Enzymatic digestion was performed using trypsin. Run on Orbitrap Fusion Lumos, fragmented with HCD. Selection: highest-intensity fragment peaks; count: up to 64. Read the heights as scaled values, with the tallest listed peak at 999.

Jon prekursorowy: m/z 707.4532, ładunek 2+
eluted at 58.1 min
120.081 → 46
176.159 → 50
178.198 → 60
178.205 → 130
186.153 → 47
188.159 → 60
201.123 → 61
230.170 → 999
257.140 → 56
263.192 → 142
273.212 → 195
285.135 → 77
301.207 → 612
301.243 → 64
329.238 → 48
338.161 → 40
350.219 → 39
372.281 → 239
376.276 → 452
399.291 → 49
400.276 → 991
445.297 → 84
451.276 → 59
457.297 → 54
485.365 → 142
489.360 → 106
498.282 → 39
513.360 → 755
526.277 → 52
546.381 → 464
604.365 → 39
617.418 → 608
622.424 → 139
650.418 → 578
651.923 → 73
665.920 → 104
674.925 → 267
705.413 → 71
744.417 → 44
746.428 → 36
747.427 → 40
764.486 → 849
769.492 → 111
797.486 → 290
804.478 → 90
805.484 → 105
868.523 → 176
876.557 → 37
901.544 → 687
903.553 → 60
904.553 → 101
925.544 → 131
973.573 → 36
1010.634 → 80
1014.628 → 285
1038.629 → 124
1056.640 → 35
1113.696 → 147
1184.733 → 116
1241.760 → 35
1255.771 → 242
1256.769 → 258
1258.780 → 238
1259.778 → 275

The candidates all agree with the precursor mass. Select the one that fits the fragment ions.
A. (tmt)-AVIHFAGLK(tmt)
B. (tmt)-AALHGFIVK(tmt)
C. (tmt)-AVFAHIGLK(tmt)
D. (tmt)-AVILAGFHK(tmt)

Candidate A.

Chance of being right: 99%
Assigned peaks:
immonium F 120.08
cleaved tag 230.17
HF-CO internal 257.14
a1 273.21
HF internal 285.14
b1 301.21
VIH internal 350.22
a2 372.28
y1 376.28
b2 400.28
y6^2 451.28
a3 485.37
y2 489.36
b3 513.36
y3 546.38
y4 617.42
a4 622.42
b4 650.42
y5 764.49
a5 769.49
b5 797.49
b6 868.52
y6 901.54
b7 925.54
a8 1010.63
y7 1014.63
b8 1038.63
y8 1113.70